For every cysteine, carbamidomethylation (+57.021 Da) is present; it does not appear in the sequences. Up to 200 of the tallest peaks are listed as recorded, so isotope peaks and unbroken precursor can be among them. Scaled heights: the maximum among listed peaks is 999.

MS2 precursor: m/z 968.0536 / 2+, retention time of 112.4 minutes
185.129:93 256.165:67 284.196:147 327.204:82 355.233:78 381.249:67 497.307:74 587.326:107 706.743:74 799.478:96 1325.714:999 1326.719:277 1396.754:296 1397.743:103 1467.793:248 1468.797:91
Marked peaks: y5 (587.326) | y7 (799.478) | y12 (1325.714) | y13 (1396.754) | y14 (1467.793) | b2 (185.129) | b3 (284.196) | b4 (355.233) | internal-ALA (256.165) | internal-ALAA (327.204) | y12 isotope (1326.719) | y14 isotope (1468.797)
Best match: ALVALAAPQSVDLVGNQIR
Assignment confidence: fairly high
Modified residues: none
Mass error: -1.2 ppm
Protein: Uncharacterized protein (CHLRE_11g479250v5, A0A2K3D8J9)
Position in protein: 430-448
Organism: Chlamydomonas reinhardtii

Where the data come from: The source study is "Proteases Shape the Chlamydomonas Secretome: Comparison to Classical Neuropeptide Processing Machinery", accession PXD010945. Material from Chlamydomonas reinhardtii was analysed. Sample details: material: soluble secretome of mating gametes; extract: SDS-PAGE gel slice, tryptic digest. Proteins were proteolysed with trypsin. The data come from Orbitrap Fusion.